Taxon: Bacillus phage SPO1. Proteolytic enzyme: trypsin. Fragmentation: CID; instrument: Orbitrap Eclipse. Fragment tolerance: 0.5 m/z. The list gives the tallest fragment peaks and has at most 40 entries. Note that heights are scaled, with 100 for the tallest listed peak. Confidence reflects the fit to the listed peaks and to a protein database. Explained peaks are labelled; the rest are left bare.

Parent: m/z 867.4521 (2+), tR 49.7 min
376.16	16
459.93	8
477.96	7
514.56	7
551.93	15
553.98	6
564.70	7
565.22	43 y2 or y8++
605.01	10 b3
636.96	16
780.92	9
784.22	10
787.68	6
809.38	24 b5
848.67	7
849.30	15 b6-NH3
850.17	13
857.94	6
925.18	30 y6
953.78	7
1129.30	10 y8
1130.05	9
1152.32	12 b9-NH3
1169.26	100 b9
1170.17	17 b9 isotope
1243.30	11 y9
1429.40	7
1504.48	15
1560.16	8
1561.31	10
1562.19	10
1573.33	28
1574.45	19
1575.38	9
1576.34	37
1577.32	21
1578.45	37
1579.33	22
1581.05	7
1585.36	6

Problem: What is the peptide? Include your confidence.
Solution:
1) (tmtpro)-GENGFGSTDNK(tmtpro) (probable)

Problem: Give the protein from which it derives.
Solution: dUTP diphosphatase (22.1, B6V2T0), residues 155 to 165.

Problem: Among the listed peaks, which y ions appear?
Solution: y6, y8 and y9.

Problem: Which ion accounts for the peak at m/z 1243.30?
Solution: Assignment for m/z 1243.30: y9, i.e. the last 9 residues (NGFGSTDNK), charge 1+.